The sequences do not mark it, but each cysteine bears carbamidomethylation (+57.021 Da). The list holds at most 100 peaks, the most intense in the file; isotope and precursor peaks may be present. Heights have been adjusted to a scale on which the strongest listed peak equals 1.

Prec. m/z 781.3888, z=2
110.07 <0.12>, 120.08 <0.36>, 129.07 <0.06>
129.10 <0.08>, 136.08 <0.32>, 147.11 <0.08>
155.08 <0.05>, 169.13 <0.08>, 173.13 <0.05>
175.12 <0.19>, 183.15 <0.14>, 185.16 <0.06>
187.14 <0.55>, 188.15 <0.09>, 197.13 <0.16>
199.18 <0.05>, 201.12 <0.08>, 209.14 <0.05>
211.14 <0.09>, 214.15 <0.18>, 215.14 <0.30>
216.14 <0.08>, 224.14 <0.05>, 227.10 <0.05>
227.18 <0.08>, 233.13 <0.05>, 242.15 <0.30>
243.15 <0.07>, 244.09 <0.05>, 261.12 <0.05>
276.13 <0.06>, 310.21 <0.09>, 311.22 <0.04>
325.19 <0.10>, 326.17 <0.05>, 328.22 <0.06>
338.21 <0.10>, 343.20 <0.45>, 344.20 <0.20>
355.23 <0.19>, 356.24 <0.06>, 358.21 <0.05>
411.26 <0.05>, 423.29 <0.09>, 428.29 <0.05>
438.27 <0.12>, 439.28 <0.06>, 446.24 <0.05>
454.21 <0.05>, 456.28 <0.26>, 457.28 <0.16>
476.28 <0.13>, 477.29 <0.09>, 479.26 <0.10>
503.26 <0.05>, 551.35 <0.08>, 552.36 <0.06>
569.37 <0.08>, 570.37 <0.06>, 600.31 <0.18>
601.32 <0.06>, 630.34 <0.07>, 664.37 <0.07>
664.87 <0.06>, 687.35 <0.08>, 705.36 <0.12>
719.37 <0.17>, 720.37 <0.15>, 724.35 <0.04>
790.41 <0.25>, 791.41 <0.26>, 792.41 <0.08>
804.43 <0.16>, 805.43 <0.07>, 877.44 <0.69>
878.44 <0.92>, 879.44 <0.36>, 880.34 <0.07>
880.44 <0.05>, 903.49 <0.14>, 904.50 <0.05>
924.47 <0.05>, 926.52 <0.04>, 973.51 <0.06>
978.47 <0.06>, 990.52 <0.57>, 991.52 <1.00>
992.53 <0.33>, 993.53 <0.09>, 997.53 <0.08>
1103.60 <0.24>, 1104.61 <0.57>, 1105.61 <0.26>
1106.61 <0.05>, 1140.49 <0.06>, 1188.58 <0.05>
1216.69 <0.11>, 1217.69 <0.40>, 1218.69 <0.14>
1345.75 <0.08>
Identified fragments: [(120.08, "imm F"), (136.08, "imm Y"), (183.15, "a2"), (211.14, "b2"), (147.11, "y1"), (129.10, "y1-H2O"), (1188.58, "y10"), (924.47, "y8"), (724.35, "y6")]
Possible sequences:
1) IPYTYSISFVEDK [0.90]
PTMs: none | Formula: C74H108N14O23 | Error: -5.2 ppm | Matched intensity: 8% | Bond coverage: 5 of 12 | From protein: Transmembrane 9 superfamily member (tm9sf2, A0A8C4IDL5) | Organism: Dicentrarchus labrax | Residues the ladder does not order: I1-P2, T4-Y5, S6-I7, S8-D12

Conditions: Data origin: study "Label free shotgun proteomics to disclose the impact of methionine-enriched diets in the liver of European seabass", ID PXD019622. The sample was prepared from Dicentrarchus labrax. The sample: material: liver; time: 85 days of feeding. Digestion: trypsin. The instrument was Q Exactive.